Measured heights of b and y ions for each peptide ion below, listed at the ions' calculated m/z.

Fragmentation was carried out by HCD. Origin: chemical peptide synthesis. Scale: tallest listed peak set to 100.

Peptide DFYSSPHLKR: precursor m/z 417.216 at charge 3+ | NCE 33
175.119	75	y1
263.103	11	b2
277.182	52	y4²⁺
303.214	18	y2
325.708	100	y5²⁺
369.224	22	y6²⁺
412.741	34	y7²⁺
416.298	43	y3
494.272	24	y8²⁺
553.357	39	y4
650.410	68	y5
737.442	27	y6
824.474	27	y7

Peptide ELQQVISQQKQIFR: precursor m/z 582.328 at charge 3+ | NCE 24
175.119	2	y1
243.134	6	b2
322.187	2	y2
346.216	1	y5²⁺
371.193	3	b3
410.245	1	y6²⁺
435.271	3	y3
474.275	4	y7²⁺
499.251	2	b4
517.791	66	y8²⁺
563.330	3	y4
574.333	100	y9²⁺
598.320	3	b5
623.867	59	y10²⁺
687.896	69	y11²⁺
691.425	2	y5
711.404	1	b6
751.926	39	y12²⁺
808.468	1	y13²⁺
819.484	2	y6
1034.574	2	y8
1147.658	1	y9

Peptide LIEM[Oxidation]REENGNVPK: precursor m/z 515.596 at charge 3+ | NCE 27
147.113	1	y1
227.175	10	b2
244.166	13	y2
343.234	1	y3
356.218	1	b3
394.702	1	b6²⁺
459.223	1	b7²⁺
514.298	1	y5
516.245	17	b8²⁺
521.767	1	y9²⁺
595.285	9	y10²⁺
601.777	1	b10²⁺
651.311	8	b11²⁺
659.806	100	y11²⁺
716.348	27	y12²⁺
757.384	1	y7
886.427	1	y8

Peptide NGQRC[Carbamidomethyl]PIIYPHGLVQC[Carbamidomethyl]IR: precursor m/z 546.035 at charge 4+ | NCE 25
172.072	4	b2
175.119	5	y1
228.619	1	b4²⁺
288.203	2	y2
308.635	9	b5²⁺
357.161	3	b6²⁺
413.703	10	b7²⁺
414.885	1	y10³⁺
446.224	1	b11³⁺
448.234	5	y3
452.580	3	y11³⁺
456.231	3	b4
470.245	2	b8²⁺
491.766	19	y8²⁺
522.626	11	y13³⁺
540.293	55	y9²⁺
575.969	1	y14³⁺
576.292	9	y4
616.262	12	b5
621.824	33	y10²⁺
628.003	15	y15³⁺
670.689	13	y16³⁺
675.361	9	y5
678.366	100	y11²⁺
689.696	30	y17³⁺
734.908	9	y12²⁺
753.885	3	b13²⁺
783.435	11	y13²⁺
788.445	2	y6
803.420	3	b14²⁺
826.399	4	b7
845.466	9	y7
982.525	2	y8
1079.578	5	y9
1242.641	1	y10